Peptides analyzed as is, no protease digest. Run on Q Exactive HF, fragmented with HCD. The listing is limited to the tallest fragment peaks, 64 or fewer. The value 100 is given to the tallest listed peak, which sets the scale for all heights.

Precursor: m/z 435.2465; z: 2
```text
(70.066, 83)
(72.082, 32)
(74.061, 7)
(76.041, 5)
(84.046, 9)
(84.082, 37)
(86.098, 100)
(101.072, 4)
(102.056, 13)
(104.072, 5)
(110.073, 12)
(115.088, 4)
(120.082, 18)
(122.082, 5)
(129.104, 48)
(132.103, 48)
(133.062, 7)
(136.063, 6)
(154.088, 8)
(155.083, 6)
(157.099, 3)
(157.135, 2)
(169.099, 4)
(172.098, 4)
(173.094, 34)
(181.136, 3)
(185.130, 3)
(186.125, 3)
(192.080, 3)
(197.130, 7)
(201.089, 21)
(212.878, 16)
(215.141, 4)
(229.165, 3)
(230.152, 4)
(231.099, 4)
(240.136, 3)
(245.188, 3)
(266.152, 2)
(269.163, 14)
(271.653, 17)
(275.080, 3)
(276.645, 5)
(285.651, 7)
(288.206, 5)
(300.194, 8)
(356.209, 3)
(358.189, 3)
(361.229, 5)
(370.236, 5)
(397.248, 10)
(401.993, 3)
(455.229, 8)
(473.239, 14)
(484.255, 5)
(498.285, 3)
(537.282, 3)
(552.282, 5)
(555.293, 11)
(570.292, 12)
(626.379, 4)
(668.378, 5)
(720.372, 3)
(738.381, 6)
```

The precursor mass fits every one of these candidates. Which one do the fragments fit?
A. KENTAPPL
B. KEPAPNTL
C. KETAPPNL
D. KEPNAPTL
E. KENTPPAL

E

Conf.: 0.99
Marked peaks:
86.098  immonium L/I
70.066  immonium P
132.103  y1
84.082  immonium K-NH3
473.239  b4
102.056  immonium E
570.292  b5
397.248  y4
84.046  immonium E-H2O
455.229  b4-H2O
300.194  y3
285.651  b5^2+
74.061  immonium T
738.381  b7
552.282  b5-H2O
276.645  b5-H2O^2+
169.099  PA internal
230.152  a2
185.130  y2-H2O
240.136  b2-H2O
720.372  b7-H2O
266.152  PPA internal